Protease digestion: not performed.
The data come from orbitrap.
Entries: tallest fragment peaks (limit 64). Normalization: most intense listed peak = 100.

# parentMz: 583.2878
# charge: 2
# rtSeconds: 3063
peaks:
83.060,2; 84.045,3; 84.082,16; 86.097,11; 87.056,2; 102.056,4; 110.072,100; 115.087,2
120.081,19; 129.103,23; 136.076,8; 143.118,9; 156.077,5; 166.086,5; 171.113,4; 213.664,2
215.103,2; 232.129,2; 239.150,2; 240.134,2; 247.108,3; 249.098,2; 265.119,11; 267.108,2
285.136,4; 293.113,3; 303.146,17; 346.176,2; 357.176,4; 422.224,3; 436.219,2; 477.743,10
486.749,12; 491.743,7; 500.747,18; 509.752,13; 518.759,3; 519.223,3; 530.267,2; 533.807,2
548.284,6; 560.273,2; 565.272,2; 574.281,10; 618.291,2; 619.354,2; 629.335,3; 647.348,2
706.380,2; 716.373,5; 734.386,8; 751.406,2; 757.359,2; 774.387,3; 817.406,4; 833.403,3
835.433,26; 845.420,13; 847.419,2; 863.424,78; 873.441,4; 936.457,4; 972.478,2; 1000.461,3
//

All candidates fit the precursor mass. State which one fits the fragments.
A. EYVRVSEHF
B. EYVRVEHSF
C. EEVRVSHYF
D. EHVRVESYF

Final answer: A, EYVRVSEHF.

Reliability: very high, 99%
Peak labels: 166.086: y1 | 303.146: y2 | 519.223: y4 | 618.291: y5 | 774.387: y6 | 873.441: y7 | 518.759: y8++ | 293.113: b2 | 548.284: b4 | 647.348: b5 | 734.386: b6 | 863.424: b7 | 500.747: b8++ | 285.136: y2-H2O | 757.359: y6-NH3 | 509.752: y8-H2O++ | 530.267: b4-H2O | 629.335: b5-H2O | 716.373: b6-H2O | 845.420: b7-H2O | 491.743: b8-H2O++ | 102.056: a1 | 265.119: a2 | 619.354: a5 | 835.433: a7 | 574.281: precursor-H2O++ | 249.098: int. EH-H2O | 267.108: int. EH | 84.045: immonium E-H2O | 110.072: immonium H | 120.081: immonium F | 136.076: immonium Y